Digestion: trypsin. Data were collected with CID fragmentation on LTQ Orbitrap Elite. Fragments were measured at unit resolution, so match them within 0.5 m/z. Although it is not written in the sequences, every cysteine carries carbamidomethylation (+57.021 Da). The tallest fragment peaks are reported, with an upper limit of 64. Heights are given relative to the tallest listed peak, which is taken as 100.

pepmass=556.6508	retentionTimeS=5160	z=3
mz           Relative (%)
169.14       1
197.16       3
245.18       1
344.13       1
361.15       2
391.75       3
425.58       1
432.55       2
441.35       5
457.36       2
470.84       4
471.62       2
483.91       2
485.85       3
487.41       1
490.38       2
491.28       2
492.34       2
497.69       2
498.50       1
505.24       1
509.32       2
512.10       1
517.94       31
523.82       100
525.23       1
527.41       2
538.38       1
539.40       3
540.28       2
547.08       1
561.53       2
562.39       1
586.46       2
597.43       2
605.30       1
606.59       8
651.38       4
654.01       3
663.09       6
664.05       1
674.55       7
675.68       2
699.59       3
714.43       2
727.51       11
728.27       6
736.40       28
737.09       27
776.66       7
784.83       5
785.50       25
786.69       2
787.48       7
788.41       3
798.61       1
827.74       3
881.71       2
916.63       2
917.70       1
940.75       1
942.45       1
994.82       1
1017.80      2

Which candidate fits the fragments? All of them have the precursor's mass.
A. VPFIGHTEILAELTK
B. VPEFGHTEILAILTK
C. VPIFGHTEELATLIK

VPFIGHTEILAELTK, candidate A. Per candidate, the matched b and y ions number 22 for A, 7 for B and 14 for C.

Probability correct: 99%
Fragment matches:
m/z 490.38: y4
m/z 674.55: y6
m/z 787.48: y7
m/z 606.59: y11++
m/z 663.09: y12++
m/z 736.40: y13++
m/z 784.83: y14++
m/z 523.82: y14+++
m/z 197.16: b2
m/z 651.38: b6
m/z 441.35: b8++
m/z 654.01: y12-H2O++
m/z 727.51: y13-H2O++
m/z 517.94: y14-H2O+++
m/z 675.68: y6 M+1
m/z 788.41: y7 M+1